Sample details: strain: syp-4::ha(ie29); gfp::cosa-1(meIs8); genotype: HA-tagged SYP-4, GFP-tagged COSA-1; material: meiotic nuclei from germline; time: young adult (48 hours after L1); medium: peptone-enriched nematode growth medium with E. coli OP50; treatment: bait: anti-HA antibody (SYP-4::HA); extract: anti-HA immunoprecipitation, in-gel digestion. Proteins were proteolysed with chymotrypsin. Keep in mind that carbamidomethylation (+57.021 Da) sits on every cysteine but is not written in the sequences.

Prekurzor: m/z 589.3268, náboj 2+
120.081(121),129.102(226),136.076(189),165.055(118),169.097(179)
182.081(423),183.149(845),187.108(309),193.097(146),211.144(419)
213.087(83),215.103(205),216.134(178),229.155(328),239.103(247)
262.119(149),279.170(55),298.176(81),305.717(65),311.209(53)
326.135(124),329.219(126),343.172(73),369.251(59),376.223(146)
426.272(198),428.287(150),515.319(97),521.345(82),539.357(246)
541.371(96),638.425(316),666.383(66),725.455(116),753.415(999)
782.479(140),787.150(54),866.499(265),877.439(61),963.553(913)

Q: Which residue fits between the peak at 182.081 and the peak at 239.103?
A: Gap: 57.022 | Match: glycine (G) | Residue mass: 57.021

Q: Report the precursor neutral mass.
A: 1176.639 Da, which is the difference m/z − 1.00728 multiplied by 2.

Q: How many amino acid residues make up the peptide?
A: Number of residues: 11.

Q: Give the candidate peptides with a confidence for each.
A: VDPISKIVSGY
Est. probability: 99%
Runners-up: none

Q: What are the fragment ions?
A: 136.076 (imm(Y)), 182.081 (y(1)), 183.149 (int. PI-CO), 187.108 (a(2)), 211.144 (int. PI), 213.087 (int. DP), 215.103 (b(2)), 216.134 (int. SK), 239.103 (y(2)), 298.176 (int. PIS), 311.209 (int. ISK-H2O), 326.135 (y(3)), 329.219 (int. ISK), 426.272 (int. PISK), 428.287 (int. SKIV), 539.357 (int. PISKI), 638.425 (int. PISKIV), 666.383 (y(6)), 753.415 (y(7)), 866.499 (y(8)), 963.553 (y(9))

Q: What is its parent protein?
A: WSN domain-containing protein (CELE_K09F6.3, O16728), residues 255 to 265.

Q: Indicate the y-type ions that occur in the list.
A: y1, y2, y3, y6, y7, y8 and y9.

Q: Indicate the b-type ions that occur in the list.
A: b2.

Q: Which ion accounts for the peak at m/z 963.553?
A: What appears at m/z 963.553 is y(9), namely the last 9 residues (PISKIVSGY), charge 1+.